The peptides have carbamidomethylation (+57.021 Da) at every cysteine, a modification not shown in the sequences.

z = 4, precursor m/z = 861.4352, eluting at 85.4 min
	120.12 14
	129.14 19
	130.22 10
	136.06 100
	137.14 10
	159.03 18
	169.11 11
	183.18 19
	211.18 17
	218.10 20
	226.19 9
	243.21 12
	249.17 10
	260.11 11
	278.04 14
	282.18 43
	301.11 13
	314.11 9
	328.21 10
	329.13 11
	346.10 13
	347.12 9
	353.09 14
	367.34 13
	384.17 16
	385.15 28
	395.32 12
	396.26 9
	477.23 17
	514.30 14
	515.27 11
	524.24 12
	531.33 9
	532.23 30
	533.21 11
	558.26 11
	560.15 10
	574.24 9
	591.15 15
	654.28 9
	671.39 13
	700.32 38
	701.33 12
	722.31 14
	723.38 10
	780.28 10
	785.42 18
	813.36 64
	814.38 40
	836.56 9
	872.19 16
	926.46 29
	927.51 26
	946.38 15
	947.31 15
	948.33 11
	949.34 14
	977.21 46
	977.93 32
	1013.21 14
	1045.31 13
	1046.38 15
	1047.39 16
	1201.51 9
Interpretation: AANKFPAIIYGGSEAPIAIELDHDQVMNMQAK [confident]
Modifications: none; Calculated mass: 3441.7061 Da; Mass error: +1.6 ppm; Share of listed intensity explained: 52%; Neutral mass: 3441.712 Da; Order not fixed by the main ion series: A1-K4, P6-A7, Y10-A15, P16-A18, I19-D22, H23-D24, Q25-V26, A31-K32
Identified fragments:
  120.12 immonium F
  129.14 y1-H2O or b3^2
  136.06 immonium Y
  218.10 y2
  329.13 y3-NH3
  346.10 y3
  385.15 b4
  477.23 y4
  532.23 b5
  533.21 b5 isotope
  574.24 y5-NH3 or b11^2
  591.15 y5
  700.32 b7
  701.33 b7 isotope
  722.31 y6
  813.36 b8
  814.38 b8 isotope
  836.56 y14^2
  926.46 b9
  949.34 y8
  977.21 y17^2
  1046.38 y9-H2O
  1047.39 y9-NH3
  1201.51 y10

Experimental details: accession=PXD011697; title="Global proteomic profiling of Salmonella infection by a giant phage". The sample analysed here came from Salmonella phage SPN3US. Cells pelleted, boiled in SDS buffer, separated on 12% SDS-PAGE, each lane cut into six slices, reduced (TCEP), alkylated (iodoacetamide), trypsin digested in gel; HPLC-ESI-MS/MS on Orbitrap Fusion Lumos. Conditions of this sample: material: cells; medium: M9CA medium with glucose. The digestion used trypsin. The peptides were measured on Orbitrap Fusion Lumos. Fragment masses are of low resolution, good to about 0.5 m/z.